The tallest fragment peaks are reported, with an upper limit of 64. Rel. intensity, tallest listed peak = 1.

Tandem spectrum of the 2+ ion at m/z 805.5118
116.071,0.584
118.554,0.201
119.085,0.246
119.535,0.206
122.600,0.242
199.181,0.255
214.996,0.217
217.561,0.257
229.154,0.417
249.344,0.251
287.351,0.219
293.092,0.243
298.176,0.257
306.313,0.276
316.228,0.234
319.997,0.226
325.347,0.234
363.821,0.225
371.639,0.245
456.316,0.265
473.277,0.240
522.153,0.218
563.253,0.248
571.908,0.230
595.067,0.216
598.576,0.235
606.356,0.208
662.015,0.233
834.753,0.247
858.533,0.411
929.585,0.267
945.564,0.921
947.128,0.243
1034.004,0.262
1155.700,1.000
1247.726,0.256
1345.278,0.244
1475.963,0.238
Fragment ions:
116.071,y1
229.154,y2
298.176,internal ISP
456.316,b4
473.277,b9^2+
858.533,b8
945.564,b9
1155.700,b11
Top hit: IKTISTTISPLLLIP (0.90)
Molecular formula: C76H136N16O21
Theoretical neutral mass: 1609.0066 Da
Precursor error: +1.5 ppm
Explained intensity: 37%
Bond coverage: 6 of 14
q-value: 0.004
Source protein: Arachidonate 5-lipoxygenase-activating protein (ALOX5AP, P20292)
Residues: 147-161
Stretches of unproven order: I1-I4, S5-I8, P10-L11

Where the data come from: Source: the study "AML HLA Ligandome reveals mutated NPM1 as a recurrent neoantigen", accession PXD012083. Species sampled: Homo sapiens. Experimental condition: material: peripheral blood mononuclear cells; clinical group: acute myeloid leukemia; extract: HLA-bound peptides (immunoprecipitation). Enzyme field: none; sample not digested. Fragmented by HCD.